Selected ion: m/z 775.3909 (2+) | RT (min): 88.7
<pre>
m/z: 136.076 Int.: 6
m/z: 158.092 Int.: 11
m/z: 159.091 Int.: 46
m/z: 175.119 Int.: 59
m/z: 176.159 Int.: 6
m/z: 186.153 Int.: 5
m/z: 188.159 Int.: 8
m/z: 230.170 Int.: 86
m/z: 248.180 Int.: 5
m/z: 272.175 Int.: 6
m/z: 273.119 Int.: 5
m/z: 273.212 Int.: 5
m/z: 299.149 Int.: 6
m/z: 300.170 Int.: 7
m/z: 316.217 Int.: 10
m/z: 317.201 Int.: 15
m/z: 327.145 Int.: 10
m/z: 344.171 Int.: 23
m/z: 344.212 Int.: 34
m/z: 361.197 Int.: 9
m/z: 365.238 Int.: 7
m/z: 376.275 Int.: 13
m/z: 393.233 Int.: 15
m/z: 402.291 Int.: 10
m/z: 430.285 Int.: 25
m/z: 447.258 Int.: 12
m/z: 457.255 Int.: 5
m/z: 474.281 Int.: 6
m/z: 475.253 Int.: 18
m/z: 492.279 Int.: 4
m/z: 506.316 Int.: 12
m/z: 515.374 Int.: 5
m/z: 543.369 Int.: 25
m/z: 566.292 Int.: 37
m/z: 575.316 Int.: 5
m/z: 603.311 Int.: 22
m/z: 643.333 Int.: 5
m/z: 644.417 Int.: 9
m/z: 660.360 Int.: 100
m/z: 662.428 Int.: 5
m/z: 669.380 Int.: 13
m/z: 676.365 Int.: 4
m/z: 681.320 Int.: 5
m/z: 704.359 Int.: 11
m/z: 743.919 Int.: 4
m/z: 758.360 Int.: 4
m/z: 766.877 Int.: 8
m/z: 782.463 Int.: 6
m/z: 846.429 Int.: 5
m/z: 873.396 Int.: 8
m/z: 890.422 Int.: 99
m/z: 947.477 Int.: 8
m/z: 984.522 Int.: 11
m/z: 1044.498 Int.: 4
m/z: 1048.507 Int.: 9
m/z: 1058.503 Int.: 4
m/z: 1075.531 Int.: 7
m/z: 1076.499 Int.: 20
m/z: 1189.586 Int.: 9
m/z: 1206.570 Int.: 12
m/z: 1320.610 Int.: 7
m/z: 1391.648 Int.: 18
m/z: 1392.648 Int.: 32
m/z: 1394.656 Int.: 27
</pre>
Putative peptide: [+229.1629]-NMQTADWLWR, firm
Monoisotopic mass: 1548.7710 Da; Error: -2.4 ppm; Matched intensity: 64%; Cleavages seen: 8 of 9; Residues whose order the peaks leave open: A5-D6
Assignments:
m/z 158.092: y1-NH3
m/z 159.091: immonium W
m/z 175.119: y1
m/z 230.170: cleaved tag
m/z 272.175: internal WL-CO
m/z 300.170: internal WL
m/z 316.217: a1
m/z 344.171: y2-NH3
m/z 344.212: b1
m/z 361.197: y2
m/z 447.258: a2
m/z 457.255: y3-NH3
m/z 474.281: y3
m/z 475.253: b2
m/z 575.316: a3
m/z 603.311: b3
m/z 643.333: y4-NH3
m/z 660.360: y4
m/z 676.365: a4
m/z 704.359: b4
m/z 766.877: precursor-NH3²⁺
m/z 846.429: y6
m/z 873.396: b6-NH3
m/z 890.422: b6
m/z 947.477: y7
m/z 1048.507: a7
m/z 1075.531: y8
m/z 1076.499: b7
m/z 1189.586: b8
m/z 1206.570: y9
Another precursor seems to contribute: [+229.1629]-YLYLSDLYDR (2+, m/z 775.41): b2 506.316, y4 566.292, b3 669.380, y5 681.320, b4 782.463, b6 984.522, y8 1044.498

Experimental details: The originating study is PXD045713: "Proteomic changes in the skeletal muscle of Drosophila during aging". Derived from Drosophila melanogaster. Sample conditions: run type: fraction series; strain: w1118; material: thorax (skeletal muscle), male; mixed conditions: age 1 week and 8 weeks; fraction: 1. Enzyme used for proteolysis: trypsin. Instrument used: Orbitrap Fusion. Fragmentation used: HCD.